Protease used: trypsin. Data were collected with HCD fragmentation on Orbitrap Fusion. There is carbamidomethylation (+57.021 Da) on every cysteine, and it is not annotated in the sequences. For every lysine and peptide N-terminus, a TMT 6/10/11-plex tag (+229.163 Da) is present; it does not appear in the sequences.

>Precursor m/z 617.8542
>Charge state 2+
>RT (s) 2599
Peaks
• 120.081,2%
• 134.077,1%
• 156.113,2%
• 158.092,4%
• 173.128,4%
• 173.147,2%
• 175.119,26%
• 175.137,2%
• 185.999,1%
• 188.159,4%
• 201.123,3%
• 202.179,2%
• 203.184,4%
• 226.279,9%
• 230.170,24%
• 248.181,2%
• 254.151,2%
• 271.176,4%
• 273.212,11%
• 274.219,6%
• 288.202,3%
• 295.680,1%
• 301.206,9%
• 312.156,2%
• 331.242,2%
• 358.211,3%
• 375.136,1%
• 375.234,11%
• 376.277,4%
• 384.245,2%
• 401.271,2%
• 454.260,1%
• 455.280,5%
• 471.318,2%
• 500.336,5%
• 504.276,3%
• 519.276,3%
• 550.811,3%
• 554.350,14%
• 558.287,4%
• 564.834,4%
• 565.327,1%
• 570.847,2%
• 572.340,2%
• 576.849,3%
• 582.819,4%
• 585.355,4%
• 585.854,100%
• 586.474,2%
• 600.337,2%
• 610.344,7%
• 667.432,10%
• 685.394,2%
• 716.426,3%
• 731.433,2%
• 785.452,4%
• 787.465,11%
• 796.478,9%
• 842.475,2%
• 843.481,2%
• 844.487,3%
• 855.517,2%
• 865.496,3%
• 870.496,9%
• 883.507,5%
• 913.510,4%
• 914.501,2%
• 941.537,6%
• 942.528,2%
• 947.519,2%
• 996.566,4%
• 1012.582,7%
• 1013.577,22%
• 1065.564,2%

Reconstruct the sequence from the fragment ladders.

The precursor is at m/z 617.8542, its charge is 2+, and its neutral mass is 1233.694 Da.

y ladder, read from the C-terminal end, beginning with water plus a proton (19.018):
y1 175.119: +156.101 = R
y2 288.202: +113.083 = L/I
y3 375.234: +87.032 = S
y4 504.276: +129.042 = E
y6 716.426: +212.150 = tentatively L/I + V, order unknown
y7 787.465: +71.039 = A
From the final y ion to the full peptide (MH+): 447.24 = tentatively A + M(+15.99), or M + S, after taking off the terminal +229.16, order unknown

b fragments, read from the N-terminus, starting with one proton (1.007):
b1 301.206: +300.199 = A with the terminal +229.16
b3 519.276: +218.070 = tentatively A + M(+15.99), or M + S, order unknown
b5 731.433: +212.157 = tentatively L/I + V, order unknown

Between the cleavages of b 301.206 and y 787.465, by the precursor mass: 147.04 = M(+15.99)

That gives AM(+15.99)A<212.157>ESLR; these steps do not settle the rest. I and L are not distinguished.

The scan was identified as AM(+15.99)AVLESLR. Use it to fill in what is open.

212.157 Da is VL, whose residues add up to 212.152.
Whole peptide: calculated 1233.695 Da, measured 1233.694.

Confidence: firm
Identified fragments:
585.854	precursor-CH4SO++
175.119	y_1+
230.170	tag ion
554.350	b_4-CH4SO+
375.234	y_3+
273.212	a_1+
787.465	y_7+
667.432	b_5-CH4SO+
870.496	y_8-CH4SO+
301.206	b_1+
796.478	b_6-CH4SO+
455.280	b_3-CH4SO+
883.507	b_7-CH4SO+
158.092	y_1-NH3+
271.176	y_2-NH3+
519.276	b_3+
716.426	y_6+
358.211	y_3-NH3+
288.202	y_2+
504.276	y_4+
384.245	b_2-CH4SO+
731.433	b_5+
600.337	b_4-H2O+